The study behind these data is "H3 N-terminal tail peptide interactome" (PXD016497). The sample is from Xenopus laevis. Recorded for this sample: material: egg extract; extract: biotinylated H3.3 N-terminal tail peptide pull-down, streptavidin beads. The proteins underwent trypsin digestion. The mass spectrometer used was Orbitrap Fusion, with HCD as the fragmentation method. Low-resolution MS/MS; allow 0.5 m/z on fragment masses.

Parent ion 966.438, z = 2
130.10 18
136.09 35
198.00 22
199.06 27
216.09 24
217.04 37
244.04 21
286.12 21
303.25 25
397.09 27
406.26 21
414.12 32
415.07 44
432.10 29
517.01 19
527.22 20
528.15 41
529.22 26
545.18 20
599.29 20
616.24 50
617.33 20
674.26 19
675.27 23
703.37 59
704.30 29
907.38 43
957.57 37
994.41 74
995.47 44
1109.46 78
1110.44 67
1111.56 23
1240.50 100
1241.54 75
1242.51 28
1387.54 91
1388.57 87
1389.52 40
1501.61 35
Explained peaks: b2-H2O 198.00, b2-NH3 199.06, b2 216.09, y2-NH3 or b3-NH3 286.12, y2 or b3 303.25, y3 406.26, b4-H2O 414.12, b4-NH3 415.07, b4 432.10, b5-H2O 527.22, b5-NH3 528.15, b5 545.18, y5-NH3 599.29, y5 616.24, y5 isotope 617.33, b6-H2O 674.26, b6-NH3 675.27, y6 703.37, y6 isotope 704.30, y8 907.38, precursor-H2O++ 957.57, y9 994.41, y9 isotope 995.47, y10 1109.46, y10 isotope 1110.44, y11 1240.50, y11 isotope 1241.54, y12 1387.54, y12 isotope 1388.57
Proposed peptide: QSSELFMDSGFSPLCQR
Match probability: 99%
Lower-ranked matches: n/a
Calculated monoisotopic mass: 1930.8553 Da
Backbone bonds with an ion: 10 of 16
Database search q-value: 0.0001
Order taken from the database: Q1-S2, S3-E4, G10-F11, P13-L14, C15-R17